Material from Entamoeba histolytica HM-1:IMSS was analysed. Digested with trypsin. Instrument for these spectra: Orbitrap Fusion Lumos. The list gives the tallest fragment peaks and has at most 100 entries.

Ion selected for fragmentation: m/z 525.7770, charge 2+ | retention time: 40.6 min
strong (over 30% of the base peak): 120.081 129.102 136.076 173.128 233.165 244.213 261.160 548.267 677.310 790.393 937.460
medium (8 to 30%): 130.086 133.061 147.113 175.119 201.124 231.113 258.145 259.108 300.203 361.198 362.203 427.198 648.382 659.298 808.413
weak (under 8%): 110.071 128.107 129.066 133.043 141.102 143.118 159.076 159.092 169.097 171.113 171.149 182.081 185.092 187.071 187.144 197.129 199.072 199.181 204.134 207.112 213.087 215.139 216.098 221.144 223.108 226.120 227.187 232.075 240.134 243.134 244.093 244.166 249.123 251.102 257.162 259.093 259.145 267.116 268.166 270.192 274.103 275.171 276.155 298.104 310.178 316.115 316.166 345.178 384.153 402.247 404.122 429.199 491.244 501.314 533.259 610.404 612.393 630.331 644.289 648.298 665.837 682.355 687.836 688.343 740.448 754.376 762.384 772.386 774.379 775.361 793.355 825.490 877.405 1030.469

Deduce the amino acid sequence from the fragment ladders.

Given a precursor m/z of 525.7770 and a charge of 2+, the neutral mass equals 1049.539 Da.

Reading the y ions from the C-terminus, with water plus a proton (19.018) as the start:
y1 147.113: +128.095 = K
y2 275.171: +128.058 = Q
y3 362.203: +87.032 = S
y4 491.244: +129.041 = E
y5 548.267: +57.023 = G
y6 677.310: +129.043 = E
y7 790.393: +113.083 = L/I
y8 937.460: +147.067 = F
Gap from the last y ion to MH+: 113.09 = L/I

matched_peptide = IFIEGESQK; calculated_mass = 1049.539 Da. These steps cannot tell L from I.

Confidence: secure
Interpreted peaks: 120.081 immonium F, 129.102 y1-H2O, 130.086 y1-NH3, 147.113 y1, 159.076 internal-EG-CO, 187.071 internal-EG, 215.139 internal-IE-CO, 216.098 internal-SQ, 233.165 a2, 243.134 internal-IE, 257.162 y2-H2O, 258.145 y2-NH3, 261.160 b2, 274.103 internal-GES, 275.171 y2, 298.104 internal-EGE-H2O, 316.115 internal-EGE, 345.178 y3-NH3, 362.203 y3, 429.199 internal-IEGE, 491.244 y4, 548.267 y5, 659.298 y6-H2O, 677.310 y6, 772.386 y7-H2O, 790.393 y7, 937.460 y8